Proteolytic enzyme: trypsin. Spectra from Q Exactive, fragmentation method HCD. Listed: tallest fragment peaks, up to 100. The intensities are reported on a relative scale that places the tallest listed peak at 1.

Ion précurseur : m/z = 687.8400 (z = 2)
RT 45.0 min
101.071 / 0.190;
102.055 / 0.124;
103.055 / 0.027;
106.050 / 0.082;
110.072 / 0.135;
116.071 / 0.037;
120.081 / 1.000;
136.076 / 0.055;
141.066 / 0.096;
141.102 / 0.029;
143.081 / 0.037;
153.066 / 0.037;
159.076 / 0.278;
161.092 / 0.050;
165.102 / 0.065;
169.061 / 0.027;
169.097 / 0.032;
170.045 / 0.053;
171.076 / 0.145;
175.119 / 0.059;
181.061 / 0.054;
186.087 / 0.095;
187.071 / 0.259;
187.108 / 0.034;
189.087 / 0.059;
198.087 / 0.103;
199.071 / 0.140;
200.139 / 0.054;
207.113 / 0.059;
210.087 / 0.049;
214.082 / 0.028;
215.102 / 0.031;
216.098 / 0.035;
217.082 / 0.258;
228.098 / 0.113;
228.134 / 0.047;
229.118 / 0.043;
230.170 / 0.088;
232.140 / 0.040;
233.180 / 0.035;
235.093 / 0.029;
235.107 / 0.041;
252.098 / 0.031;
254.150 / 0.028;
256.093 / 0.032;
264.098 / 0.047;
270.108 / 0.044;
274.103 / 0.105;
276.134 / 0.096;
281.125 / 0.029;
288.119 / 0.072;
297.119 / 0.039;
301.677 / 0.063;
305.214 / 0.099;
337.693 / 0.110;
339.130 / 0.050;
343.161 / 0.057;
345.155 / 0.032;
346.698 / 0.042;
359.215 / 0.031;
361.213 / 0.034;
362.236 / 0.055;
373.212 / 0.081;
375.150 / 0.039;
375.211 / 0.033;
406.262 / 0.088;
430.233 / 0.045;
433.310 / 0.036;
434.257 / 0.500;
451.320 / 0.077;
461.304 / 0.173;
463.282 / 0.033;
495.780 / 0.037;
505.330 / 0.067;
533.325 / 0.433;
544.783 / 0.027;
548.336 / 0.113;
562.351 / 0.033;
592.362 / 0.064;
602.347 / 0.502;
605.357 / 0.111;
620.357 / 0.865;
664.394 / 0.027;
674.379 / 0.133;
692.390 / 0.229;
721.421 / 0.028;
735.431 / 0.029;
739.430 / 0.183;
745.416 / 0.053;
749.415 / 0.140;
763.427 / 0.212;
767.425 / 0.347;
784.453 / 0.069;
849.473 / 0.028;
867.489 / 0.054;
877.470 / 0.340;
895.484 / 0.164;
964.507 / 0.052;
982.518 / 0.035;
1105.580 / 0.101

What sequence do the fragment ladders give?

Charge 2+ and m/z 687.8400 put the neutral mass of the precursor at 1373.665 Da.

b ions in order from the N-terminus, measured from a proton (1.007):
b1 434.257: +433.250 = E with the terminal +304.21
b2 533.325: +99.068 = V
b3 620.357: +87.032 = S
b4 767.425: +147.068 = F
b5 895.484: +128.059 = Q
b6 982.518: +87.034 = S
Subtract the last b ion from the whole peptide (MH+, less water): 374.14 = unidentified residues

Reading, N- to C-terminus: [TMTpro]-EVSFQS[374.14] (unresolved stretches are given as masses).

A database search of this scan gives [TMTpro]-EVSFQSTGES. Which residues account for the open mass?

TGES weighs 374.144, for the gap of 374.14.
Its calculated mass is 1373.664 Da, and the precursor gives 1373.665.

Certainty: 99%
Fragment ions: {"imm. Q": 101.071, "imm. E": 102.055, "y1": 106.050, "imm. F": 120.081, "int. TG-H2O": 141.066, "int. TG": 159.076, "int. ST-CO": 161.092, "int. GE-H2O": 169.061, "int. VS-H2O": 169.097, "int. ST-H2O": 171.076, "int. GE": 187.071, "int. VS": 187.108, "int. ST": 189.087, "int. QS-H2O": 198.087, "int. SF-CO": 207.113, "int. QS": 216.098, "y2-H2O": 217.082, "y2": 235.093, "int. SF": 235.107, "int. TGE-H2O": 270.108, "y3-H2O": 274.103, "int. FQ": 276.134, "int. TGE": 288.119, "cleaved tag": 305.214, "y4-H2O": 375.150, "a1": 406.262, "b1": 434.257, "a2": 505.330, "b2": 533.325, "a3": 592.362, "b3-H2O": 602.347, "b3": 620.357, "a4": 739.430, "b4-H2O": 749.415, "b4": 767.425, "a5": 867.489, "b5-H2O": 877.470, "b5": 895.484, "b6-H2O": 964.507, "b6": 982.518}